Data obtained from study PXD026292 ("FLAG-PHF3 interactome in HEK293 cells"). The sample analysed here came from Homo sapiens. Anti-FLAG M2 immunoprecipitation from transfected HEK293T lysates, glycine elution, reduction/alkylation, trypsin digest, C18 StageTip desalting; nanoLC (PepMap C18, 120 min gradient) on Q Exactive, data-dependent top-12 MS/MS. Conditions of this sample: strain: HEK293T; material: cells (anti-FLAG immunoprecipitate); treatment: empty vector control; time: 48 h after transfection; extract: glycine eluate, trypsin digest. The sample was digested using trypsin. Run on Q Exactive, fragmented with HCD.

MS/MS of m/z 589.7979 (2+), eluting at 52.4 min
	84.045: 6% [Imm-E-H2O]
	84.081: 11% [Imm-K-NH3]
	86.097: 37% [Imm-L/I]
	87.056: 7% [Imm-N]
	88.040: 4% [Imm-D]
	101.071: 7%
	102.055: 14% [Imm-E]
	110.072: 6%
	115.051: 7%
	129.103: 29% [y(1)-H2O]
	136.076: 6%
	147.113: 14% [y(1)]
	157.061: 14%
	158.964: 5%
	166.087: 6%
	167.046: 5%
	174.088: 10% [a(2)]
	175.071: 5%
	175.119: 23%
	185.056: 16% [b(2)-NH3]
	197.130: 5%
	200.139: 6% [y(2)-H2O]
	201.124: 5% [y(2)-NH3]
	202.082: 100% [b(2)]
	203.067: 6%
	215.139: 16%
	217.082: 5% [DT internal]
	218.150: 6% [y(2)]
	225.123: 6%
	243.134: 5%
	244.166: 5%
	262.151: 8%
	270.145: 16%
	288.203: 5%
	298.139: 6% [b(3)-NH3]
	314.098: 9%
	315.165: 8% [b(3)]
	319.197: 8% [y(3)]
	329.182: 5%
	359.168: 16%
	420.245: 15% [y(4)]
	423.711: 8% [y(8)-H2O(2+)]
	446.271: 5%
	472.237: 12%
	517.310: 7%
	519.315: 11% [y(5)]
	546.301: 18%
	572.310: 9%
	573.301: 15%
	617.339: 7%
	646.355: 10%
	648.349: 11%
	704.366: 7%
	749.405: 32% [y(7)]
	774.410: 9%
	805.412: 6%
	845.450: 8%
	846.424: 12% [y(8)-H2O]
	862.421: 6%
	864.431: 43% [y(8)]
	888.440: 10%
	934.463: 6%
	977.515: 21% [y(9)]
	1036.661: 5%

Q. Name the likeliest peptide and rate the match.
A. SNLDTEVTTAK (99%)
Further peaks fit a co-eluting peptide: ELETSGGGISAR (2+, m/z 588.80): 175.119 = y(1), 243.134 = b(2), 446.271 = y(4), 617.339 = y(7), 704.366 = y(8), 805.412 = y(9), 934.463 = y(10)